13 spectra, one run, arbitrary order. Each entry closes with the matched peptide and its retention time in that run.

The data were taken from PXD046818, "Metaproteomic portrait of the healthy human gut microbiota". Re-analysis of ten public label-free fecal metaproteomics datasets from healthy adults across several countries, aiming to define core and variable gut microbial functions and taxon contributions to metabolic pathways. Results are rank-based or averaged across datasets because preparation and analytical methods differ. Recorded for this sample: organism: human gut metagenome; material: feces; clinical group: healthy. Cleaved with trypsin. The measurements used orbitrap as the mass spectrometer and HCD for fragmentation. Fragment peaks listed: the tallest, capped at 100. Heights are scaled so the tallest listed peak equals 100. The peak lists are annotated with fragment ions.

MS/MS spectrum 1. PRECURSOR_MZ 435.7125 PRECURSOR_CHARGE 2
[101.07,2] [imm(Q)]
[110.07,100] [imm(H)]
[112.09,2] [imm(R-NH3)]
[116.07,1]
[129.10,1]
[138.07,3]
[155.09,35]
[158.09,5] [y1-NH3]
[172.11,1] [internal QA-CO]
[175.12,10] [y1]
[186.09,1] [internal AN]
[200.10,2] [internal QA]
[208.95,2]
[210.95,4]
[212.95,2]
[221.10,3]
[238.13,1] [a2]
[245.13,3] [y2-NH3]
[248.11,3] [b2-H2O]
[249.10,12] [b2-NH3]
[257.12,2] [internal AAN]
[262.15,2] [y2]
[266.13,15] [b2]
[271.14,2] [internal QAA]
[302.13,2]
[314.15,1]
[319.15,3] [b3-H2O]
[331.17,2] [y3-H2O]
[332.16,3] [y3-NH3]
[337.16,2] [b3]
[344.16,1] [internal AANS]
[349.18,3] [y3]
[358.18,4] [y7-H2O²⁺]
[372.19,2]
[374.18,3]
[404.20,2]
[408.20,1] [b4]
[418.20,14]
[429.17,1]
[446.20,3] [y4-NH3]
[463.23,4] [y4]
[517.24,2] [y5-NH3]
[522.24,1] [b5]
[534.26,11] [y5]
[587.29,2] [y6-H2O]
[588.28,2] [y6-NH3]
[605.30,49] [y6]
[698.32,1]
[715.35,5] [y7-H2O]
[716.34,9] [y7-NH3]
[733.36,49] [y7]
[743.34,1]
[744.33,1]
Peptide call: HQAANSSR (firm)
RT: 30.7 min

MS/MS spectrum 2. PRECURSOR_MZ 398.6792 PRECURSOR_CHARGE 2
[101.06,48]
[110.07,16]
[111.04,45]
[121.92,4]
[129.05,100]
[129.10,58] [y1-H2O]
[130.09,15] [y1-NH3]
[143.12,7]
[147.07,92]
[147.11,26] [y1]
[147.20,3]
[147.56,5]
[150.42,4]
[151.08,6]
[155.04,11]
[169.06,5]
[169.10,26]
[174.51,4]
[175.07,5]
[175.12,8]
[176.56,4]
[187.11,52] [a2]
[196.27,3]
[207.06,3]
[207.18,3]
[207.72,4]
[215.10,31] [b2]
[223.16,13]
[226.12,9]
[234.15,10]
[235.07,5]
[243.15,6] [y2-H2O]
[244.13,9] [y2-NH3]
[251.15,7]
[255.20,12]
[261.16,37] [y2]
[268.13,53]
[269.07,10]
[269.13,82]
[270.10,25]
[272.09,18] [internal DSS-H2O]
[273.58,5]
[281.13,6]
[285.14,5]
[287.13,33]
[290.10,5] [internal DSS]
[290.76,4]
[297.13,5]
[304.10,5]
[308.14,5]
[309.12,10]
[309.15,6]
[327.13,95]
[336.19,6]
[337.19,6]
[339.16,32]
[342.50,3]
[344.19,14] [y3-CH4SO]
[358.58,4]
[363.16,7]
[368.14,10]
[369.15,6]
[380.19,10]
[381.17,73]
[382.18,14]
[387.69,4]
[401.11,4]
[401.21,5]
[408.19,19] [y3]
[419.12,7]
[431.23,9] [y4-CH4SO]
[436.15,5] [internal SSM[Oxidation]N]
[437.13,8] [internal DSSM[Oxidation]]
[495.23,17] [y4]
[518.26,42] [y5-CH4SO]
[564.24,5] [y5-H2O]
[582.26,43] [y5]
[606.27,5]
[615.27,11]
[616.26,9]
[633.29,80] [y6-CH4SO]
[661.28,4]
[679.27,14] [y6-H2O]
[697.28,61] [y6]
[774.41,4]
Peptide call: VDSSM[Oxidation]NK (firm)
RT: 33.5 min

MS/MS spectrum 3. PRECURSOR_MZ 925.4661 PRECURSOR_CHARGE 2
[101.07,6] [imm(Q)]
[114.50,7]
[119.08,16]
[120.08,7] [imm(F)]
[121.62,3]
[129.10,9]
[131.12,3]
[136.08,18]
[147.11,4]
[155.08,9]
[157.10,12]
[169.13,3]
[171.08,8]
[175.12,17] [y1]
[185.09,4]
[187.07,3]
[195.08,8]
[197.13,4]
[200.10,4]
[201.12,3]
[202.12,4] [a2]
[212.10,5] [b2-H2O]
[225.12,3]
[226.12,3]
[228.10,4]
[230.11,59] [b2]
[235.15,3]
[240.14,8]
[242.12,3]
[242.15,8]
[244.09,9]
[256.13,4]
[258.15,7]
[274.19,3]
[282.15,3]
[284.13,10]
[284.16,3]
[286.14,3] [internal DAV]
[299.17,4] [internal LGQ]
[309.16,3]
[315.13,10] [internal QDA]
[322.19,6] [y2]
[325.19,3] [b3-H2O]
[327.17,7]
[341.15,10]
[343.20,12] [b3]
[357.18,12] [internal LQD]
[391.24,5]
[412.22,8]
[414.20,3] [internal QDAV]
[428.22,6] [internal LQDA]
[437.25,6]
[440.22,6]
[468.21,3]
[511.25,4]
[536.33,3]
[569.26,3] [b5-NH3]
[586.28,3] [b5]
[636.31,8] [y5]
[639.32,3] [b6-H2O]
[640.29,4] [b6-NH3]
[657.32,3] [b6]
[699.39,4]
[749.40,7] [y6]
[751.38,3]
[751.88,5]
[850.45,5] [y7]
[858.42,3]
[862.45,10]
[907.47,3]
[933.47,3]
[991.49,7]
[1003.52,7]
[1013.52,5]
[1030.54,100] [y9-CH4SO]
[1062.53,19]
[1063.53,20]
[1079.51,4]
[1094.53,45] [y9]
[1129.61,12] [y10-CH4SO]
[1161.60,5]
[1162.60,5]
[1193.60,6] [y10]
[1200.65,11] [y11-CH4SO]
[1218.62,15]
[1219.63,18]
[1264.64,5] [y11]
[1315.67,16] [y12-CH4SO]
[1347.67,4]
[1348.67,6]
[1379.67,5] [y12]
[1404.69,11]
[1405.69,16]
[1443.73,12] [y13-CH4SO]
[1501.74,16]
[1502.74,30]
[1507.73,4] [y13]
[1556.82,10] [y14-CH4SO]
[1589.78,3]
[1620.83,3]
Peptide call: TQLQDAVPM[Oxidation]TLGQEFR (firm)
RT: 205.4 min

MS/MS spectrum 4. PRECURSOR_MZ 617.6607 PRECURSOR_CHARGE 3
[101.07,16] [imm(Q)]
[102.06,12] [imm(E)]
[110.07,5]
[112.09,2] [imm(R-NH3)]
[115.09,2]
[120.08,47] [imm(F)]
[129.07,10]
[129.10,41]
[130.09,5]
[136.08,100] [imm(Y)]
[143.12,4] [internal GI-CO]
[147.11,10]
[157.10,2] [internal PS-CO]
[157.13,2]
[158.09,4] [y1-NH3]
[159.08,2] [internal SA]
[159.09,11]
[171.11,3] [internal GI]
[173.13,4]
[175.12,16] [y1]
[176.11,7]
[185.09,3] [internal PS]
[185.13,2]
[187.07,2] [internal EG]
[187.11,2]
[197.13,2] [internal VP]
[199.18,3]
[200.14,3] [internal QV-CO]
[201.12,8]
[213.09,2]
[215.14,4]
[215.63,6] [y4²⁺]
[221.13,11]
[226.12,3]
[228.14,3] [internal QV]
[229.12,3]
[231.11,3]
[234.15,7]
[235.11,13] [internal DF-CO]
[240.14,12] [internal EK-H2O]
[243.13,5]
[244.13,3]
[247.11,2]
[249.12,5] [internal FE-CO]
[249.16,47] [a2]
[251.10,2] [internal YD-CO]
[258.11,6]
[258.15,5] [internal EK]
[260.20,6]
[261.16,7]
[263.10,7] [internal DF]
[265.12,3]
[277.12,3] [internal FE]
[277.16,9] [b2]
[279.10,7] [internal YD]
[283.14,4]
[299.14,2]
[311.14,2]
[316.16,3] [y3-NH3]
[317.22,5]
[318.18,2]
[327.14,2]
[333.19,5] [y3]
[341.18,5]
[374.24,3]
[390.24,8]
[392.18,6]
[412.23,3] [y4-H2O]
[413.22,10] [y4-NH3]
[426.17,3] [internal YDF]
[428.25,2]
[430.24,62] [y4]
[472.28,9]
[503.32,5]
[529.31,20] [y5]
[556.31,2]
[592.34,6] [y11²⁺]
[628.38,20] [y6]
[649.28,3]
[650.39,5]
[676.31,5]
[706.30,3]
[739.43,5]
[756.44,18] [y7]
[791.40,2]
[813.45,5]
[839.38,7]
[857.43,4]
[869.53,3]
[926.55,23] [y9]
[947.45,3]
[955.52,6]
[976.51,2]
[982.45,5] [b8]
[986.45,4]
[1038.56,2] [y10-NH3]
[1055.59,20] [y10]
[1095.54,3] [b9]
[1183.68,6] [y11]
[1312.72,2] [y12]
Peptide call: LYDFEKEGIQVVPSAR (firm)
RT: 191.2 min

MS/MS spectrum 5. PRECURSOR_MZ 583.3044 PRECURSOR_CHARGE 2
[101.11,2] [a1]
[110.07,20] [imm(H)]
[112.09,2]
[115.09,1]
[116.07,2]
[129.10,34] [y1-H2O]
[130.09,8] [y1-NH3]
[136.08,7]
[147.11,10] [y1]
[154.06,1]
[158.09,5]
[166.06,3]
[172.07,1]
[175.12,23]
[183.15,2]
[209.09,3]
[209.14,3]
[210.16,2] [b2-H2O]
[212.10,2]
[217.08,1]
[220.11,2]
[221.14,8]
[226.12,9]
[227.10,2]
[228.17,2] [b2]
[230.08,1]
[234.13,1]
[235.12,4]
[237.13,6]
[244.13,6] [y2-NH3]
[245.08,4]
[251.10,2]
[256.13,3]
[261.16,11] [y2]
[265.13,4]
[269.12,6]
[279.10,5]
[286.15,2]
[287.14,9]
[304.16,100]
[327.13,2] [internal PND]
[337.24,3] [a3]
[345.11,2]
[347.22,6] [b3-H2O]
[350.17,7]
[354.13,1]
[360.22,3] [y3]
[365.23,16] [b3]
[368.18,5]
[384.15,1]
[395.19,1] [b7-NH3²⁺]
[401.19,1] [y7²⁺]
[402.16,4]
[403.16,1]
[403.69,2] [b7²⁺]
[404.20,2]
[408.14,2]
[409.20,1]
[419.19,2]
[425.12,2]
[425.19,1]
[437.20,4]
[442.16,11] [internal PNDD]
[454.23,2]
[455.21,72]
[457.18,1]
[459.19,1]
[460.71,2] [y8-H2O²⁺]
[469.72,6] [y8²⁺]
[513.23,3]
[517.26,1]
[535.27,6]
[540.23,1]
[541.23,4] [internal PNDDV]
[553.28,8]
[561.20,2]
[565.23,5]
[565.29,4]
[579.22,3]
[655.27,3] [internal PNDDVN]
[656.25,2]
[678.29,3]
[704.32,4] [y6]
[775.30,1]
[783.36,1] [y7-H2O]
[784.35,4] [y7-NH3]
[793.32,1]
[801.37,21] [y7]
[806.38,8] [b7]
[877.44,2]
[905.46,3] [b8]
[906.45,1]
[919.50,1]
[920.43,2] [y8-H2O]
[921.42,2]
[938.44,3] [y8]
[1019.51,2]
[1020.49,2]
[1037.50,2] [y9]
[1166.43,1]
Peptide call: KVHPNDDVNK (firm)
RT: 41.3 min

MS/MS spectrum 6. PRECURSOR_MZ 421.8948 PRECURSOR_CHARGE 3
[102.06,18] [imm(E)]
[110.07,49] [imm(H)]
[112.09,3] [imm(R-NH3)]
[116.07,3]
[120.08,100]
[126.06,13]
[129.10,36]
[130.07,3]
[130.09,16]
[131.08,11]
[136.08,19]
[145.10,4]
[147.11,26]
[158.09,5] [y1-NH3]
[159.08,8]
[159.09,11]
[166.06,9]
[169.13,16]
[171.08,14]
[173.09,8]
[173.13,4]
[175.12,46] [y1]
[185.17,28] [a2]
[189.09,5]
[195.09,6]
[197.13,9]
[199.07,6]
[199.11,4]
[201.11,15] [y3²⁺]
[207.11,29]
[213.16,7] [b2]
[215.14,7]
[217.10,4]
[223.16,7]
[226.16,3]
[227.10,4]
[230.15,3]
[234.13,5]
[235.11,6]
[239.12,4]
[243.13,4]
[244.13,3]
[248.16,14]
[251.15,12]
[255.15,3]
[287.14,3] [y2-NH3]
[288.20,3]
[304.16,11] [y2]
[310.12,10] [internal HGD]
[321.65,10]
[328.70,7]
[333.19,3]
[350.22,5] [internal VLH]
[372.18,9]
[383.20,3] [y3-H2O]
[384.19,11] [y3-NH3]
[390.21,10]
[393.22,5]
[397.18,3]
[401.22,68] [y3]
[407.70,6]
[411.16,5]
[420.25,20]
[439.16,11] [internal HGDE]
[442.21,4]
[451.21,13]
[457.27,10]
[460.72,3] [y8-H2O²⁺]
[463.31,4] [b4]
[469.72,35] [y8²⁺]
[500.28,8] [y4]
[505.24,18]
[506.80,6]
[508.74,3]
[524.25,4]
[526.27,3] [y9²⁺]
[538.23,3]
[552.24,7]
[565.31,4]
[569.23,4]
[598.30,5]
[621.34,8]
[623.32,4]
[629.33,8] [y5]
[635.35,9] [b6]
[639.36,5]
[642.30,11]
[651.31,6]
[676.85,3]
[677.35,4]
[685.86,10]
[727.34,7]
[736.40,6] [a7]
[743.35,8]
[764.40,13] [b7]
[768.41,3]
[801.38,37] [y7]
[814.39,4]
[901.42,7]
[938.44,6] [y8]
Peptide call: LVLHGDEVPER (firm)
RT: 115.3 min

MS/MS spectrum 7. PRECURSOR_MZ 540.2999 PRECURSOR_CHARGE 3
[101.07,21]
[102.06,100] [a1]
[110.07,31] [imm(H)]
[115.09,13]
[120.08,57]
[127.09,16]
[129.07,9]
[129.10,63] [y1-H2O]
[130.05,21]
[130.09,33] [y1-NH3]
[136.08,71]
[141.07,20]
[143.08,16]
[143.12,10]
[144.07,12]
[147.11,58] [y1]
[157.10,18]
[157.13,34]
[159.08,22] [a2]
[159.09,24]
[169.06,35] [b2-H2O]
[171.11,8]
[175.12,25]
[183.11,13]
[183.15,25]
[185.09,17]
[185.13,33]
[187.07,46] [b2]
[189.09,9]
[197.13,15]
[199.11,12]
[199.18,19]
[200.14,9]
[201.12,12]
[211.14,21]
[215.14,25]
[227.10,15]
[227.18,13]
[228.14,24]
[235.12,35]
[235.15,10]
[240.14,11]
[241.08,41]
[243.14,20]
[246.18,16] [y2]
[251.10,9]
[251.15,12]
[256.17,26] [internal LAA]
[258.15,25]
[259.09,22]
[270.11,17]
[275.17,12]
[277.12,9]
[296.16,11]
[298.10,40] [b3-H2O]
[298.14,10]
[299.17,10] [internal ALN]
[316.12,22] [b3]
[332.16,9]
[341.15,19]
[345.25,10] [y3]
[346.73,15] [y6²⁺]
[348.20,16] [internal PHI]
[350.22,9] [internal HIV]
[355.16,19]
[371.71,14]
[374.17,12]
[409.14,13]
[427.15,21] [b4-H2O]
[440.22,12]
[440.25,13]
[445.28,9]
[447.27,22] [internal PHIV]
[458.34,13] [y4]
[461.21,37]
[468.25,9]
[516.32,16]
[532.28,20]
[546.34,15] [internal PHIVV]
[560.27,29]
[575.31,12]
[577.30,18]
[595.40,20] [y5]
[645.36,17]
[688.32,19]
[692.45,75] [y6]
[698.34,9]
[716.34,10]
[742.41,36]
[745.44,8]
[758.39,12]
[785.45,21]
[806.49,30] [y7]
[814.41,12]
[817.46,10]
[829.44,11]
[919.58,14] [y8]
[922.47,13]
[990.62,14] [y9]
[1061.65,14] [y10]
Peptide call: EGEELAALNPHIVVK (firm)
RT: 180.9 min

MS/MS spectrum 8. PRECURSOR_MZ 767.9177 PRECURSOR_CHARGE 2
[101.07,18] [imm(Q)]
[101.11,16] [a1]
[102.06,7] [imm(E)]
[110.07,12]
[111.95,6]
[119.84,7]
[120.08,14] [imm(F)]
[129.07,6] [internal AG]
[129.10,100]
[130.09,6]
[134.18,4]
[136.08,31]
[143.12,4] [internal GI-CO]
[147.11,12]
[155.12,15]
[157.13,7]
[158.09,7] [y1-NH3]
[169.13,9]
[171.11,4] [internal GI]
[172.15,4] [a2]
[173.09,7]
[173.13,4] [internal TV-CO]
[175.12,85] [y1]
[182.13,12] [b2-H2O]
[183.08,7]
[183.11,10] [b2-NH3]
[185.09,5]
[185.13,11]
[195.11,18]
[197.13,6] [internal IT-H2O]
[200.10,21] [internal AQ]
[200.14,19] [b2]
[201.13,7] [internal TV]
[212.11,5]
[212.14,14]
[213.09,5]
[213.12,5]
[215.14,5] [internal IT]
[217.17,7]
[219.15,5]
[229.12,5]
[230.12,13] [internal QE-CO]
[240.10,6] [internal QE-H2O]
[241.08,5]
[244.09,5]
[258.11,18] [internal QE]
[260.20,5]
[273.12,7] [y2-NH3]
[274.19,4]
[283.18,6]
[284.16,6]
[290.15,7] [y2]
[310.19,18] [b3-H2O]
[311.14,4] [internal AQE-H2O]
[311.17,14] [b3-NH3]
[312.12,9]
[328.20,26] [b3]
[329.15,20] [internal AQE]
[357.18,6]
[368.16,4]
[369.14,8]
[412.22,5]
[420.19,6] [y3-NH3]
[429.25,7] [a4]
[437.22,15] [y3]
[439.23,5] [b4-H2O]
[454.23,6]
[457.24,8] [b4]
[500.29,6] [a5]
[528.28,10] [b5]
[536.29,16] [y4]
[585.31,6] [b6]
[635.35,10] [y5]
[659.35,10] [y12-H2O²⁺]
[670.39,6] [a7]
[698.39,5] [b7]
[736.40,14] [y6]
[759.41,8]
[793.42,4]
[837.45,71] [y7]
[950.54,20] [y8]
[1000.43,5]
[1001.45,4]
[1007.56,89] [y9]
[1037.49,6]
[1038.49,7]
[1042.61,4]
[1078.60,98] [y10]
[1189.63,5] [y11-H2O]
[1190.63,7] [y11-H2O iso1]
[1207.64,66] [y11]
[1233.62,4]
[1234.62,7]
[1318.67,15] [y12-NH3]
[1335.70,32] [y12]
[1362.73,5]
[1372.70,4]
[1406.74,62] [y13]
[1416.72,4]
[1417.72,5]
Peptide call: KAQEAGITTVVFDR (firm)
RT: 155.2 min

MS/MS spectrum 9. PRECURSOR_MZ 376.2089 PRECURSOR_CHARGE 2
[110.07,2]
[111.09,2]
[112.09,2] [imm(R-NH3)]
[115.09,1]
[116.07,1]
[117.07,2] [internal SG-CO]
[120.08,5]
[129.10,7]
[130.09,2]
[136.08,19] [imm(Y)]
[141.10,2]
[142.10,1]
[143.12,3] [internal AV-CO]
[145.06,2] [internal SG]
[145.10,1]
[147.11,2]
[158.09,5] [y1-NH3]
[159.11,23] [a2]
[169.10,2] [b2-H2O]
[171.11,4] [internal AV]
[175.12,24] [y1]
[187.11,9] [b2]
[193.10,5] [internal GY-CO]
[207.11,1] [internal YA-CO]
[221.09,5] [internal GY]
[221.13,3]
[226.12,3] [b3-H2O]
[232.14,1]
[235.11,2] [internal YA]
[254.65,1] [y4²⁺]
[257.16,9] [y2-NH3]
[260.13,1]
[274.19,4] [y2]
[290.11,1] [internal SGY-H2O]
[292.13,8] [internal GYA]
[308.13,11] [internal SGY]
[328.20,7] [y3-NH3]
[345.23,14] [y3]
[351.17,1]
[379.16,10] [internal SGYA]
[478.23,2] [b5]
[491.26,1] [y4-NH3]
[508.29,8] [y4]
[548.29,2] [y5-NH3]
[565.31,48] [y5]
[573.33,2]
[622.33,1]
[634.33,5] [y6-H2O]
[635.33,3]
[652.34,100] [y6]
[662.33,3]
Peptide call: VSGYAVR (firm)
RT: 76.7 min

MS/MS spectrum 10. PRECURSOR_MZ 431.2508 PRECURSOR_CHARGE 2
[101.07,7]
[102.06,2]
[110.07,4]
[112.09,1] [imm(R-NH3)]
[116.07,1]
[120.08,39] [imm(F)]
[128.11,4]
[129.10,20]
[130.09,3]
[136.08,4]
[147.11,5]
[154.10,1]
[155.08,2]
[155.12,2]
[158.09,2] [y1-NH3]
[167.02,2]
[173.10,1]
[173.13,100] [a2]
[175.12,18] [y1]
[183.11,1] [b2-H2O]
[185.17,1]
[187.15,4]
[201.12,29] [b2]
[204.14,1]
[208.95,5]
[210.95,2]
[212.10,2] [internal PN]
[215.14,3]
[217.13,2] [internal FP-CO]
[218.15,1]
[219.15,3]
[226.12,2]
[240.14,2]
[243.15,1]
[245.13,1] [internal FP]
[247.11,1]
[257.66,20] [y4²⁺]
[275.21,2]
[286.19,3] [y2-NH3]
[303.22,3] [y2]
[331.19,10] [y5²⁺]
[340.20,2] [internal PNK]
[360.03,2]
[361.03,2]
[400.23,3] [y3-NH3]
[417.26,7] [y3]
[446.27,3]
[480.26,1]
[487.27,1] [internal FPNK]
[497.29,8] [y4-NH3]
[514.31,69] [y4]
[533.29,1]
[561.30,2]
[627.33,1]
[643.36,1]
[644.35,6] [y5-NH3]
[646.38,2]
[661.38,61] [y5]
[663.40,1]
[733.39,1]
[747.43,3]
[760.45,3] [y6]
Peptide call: TVFPNKR (firm)
RT: 62.8 min

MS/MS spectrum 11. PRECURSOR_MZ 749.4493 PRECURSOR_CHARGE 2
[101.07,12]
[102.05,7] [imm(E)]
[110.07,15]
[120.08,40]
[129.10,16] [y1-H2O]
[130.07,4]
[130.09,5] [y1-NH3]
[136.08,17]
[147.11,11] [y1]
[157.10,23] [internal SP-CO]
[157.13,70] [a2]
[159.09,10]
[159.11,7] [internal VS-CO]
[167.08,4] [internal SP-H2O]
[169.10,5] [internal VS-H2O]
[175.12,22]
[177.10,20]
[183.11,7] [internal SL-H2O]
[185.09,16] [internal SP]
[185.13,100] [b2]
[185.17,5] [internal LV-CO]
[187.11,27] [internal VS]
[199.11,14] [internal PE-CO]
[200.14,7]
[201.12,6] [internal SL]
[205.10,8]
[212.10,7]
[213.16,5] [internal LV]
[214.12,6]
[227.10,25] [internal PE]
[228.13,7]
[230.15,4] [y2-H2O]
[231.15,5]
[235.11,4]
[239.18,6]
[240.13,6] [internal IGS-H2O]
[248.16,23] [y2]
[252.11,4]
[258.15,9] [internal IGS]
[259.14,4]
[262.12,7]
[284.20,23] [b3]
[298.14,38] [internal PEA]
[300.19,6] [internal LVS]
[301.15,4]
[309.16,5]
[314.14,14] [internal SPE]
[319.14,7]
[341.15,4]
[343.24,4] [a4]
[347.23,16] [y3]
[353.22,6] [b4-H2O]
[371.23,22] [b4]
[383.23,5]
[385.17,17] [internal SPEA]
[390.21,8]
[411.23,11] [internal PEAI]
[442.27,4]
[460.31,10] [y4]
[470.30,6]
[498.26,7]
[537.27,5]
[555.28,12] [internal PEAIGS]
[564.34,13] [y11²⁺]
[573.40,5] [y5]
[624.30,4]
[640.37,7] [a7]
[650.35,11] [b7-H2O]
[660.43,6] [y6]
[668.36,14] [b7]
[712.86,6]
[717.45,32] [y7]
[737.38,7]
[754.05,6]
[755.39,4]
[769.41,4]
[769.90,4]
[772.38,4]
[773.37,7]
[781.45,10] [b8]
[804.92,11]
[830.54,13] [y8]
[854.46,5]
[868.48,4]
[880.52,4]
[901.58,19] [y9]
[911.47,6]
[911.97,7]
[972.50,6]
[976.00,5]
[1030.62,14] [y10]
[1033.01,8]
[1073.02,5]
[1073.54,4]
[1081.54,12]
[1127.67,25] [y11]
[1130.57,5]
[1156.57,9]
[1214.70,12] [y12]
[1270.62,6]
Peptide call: ALVSPEAIGSLIVTK (firm)
RT: 242.5 min

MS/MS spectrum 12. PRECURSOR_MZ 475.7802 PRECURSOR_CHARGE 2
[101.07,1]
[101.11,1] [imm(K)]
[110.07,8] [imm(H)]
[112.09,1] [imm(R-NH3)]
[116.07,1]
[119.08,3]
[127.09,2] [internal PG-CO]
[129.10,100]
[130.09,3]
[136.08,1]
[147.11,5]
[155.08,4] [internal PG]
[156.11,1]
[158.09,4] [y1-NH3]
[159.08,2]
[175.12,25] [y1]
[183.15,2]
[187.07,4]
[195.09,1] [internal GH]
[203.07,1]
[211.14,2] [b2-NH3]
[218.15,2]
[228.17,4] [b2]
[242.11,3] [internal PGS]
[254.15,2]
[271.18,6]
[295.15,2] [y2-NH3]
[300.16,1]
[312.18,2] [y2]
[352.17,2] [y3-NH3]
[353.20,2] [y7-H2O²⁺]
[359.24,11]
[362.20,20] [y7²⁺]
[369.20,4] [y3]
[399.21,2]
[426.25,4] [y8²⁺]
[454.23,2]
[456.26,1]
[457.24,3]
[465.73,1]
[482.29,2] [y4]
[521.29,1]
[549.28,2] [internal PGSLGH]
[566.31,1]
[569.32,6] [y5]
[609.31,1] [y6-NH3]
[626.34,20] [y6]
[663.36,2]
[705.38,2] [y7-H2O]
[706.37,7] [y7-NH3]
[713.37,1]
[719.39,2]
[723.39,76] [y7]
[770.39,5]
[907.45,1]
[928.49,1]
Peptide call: VKPGSLGHR (firm)
Probably mixed in: TQDATHGNSLSHR (3+, m/z 475.23): 399.21 -> y3, 713.37 -> y6, 770.39 -> y7, 907.45 -> y8
RT: 48.1 min

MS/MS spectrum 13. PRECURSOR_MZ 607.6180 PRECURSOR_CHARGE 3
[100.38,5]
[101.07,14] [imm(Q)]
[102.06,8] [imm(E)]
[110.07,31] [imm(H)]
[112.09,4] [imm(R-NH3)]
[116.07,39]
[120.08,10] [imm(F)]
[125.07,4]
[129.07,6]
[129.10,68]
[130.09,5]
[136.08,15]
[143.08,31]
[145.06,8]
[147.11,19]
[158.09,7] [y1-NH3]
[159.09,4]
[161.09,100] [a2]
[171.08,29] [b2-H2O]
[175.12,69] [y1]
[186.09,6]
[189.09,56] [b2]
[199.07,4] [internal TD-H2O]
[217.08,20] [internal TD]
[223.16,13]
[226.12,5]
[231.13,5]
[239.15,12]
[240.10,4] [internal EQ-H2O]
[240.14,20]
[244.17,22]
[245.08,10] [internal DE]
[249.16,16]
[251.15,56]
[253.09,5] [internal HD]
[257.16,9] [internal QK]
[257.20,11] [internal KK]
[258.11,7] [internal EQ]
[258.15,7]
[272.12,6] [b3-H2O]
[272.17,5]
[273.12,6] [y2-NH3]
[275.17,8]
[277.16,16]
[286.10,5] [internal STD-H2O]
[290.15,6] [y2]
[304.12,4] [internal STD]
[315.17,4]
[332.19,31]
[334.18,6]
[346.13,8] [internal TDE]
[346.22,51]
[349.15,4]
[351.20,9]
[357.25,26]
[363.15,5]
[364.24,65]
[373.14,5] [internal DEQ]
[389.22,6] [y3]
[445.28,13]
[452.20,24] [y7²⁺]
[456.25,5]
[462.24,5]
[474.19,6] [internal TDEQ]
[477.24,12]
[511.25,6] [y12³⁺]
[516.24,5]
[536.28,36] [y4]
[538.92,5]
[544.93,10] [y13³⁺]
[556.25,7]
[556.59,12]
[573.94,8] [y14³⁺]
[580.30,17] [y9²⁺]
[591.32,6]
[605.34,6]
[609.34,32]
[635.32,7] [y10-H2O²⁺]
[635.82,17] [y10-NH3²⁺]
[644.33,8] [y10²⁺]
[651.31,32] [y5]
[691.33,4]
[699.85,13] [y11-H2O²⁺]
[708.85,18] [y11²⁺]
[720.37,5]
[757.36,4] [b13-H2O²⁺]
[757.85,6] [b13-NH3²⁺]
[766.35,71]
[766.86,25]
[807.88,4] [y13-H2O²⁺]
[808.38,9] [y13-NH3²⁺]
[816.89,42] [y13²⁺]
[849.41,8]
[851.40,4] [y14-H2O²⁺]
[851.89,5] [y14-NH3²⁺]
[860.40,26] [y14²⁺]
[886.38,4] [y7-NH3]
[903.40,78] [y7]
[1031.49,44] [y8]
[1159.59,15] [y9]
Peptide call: TSTDEQKKHDDFVDR (firm)
RT: 61.3 min